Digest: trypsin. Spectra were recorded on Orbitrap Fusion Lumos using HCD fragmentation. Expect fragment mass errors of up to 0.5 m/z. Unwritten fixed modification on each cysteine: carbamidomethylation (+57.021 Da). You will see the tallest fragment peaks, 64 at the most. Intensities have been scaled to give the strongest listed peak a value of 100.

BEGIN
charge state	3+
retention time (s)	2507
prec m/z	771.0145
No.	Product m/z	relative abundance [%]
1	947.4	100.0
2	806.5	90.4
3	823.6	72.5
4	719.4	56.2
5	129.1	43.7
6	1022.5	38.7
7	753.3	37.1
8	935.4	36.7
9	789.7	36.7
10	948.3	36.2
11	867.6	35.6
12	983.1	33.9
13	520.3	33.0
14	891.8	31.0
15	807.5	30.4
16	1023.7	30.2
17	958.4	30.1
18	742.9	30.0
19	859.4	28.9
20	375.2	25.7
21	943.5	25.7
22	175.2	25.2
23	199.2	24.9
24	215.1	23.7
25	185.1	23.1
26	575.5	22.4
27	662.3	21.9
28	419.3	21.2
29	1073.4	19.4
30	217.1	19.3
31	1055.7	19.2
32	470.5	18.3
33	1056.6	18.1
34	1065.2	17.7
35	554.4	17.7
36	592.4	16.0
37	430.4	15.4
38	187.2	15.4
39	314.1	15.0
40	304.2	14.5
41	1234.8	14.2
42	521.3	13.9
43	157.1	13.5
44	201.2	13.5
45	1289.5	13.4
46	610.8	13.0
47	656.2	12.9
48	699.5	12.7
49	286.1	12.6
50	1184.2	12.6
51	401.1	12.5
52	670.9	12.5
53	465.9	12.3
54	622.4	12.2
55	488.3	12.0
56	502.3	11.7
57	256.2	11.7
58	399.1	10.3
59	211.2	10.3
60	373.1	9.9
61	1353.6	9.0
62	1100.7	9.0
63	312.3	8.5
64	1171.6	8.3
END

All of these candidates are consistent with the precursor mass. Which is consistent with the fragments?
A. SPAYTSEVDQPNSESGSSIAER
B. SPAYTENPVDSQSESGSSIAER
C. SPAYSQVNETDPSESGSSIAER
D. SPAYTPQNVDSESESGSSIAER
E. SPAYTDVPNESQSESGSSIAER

D.

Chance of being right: 99%
Marked peaks:
175.2 y1
304.2 y2
375.2 y3
488.3 y4
662.3 y6
719.4 y7
806.5 y8
935.4 y9
1022.5 y10
1353.6 y13
947.4 y18²⁺
185.1 b2
256.2 b3
419.3 b4
520.3 b5
859.4 b8
430.4 b8²⁺
958.4 b9
1073.4 b10
1289.5 b12
753.3 b14²⁺
286.1 y2-H2O
610.8 y12-H2O²⁺
401.1 b4-H2O
502.3 b5-H2O
157.1 a2 or y1-H2O
521.3 b5 M+1
807.5 y8 M+1
1023.7 y10 M+1